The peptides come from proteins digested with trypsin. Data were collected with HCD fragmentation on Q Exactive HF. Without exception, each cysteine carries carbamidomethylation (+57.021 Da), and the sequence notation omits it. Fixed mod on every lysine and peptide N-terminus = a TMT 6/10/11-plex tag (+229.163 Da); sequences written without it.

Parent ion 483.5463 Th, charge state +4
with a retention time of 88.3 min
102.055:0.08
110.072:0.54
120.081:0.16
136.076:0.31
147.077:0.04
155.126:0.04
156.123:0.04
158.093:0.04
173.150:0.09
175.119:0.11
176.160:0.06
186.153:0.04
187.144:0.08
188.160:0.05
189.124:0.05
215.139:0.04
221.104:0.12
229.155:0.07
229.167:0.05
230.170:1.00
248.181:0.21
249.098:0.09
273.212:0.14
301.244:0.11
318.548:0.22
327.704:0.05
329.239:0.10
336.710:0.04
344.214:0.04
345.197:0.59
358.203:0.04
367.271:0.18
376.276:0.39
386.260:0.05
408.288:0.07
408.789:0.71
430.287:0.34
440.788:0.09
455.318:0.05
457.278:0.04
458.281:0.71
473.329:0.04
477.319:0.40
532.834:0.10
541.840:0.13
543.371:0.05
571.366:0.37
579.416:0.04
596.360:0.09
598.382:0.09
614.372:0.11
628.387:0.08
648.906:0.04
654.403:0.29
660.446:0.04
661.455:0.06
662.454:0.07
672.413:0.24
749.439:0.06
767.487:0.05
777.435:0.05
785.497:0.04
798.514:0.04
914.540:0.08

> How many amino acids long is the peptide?
Length: 10 residues.

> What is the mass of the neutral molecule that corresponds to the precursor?
Multiplying (m/z − 1.00728) by 4 gives a neutral mass of 1930.156 Da.

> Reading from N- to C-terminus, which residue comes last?
The residue is lysine (K).

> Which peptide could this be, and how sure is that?
  DIITLEHM(+15.99)KK: secure

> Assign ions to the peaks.
102.055 → imm E
110.072 → imm H
187.144 → internal IT-CO
215.139 → internal IT
230.170 → intact tag
345.197 → b1
367.271 → y2²⁺
376.276 → y1
408.789 → y3-CH4SO²⁺
430.287 → a2
440.788 → y3²⁺
458.281 → b2
543.371 → a3
571.366 → b3
654.403 → b4-H2O
672.413 → b4
767.487 → b5-H2O
785.497 → b5
914.540 → b6